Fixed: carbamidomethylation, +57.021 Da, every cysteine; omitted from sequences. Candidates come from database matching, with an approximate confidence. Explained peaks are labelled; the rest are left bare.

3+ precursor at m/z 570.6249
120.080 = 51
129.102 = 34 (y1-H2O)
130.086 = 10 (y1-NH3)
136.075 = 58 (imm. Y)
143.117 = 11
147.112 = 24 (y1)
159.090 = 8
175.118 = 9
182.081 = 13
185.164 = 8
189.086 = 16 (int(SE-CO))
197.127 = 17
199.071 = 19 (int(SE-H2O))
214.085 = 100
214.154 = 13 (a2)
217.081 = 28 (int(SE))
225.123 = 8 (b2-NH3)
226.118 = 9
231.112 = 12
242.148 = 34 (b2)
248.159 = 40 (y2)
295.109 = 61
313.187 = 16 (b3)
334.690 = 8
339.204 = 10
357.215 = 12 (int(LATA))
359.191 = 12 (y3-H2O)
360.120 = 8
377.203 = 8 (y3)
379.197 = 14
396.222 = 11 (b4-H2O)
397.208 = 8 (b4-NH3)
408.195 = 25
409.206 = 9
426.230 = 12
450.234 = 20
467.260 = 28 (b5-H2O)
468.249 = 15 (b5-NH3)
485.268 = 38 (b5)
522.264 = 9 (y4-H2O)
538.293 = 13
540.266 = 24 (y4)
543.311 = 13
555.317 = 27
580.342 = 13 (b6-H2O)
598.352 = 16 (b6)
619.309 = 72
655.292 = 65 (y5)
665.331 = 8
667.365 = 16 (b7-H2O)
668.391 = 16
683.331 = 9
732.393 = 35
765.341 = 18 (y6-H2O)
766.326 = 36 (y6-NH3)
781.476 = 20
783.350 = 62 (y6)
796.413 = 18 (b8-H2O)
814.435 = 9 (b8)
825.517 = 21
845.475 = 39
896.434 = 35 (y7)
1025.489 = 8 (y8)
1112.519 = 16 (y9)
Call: QLATAISELQDYETK
Probability correct: 0.99
Calculated mass: 1708.8519 Da; Error: +0.5 ppm; Share of listed intensity explained: 53%; Backbone bonds with an ion: 12 of 14; Source protein: Structural maintenance of chromosomes protein 3 (smc-3, B2FDA8); Residues: 883-897; Organism: Caenorhabditis elegans; Observed mass: 1708.853 Da; Stretches of unproven order: Q1-L2, T4-A5

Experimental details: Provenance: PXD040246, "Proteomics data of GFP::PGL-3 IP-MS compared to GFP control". Material from Caenorhabditis elegans was analysed. Recorded for this sample: material: embryos; treatment: heat stress (26 °C); extract: GFP-Trap immunoprecipitation. For digestion, trypsin was used. Acquired on Orbitrap Exploris 480 with HCD.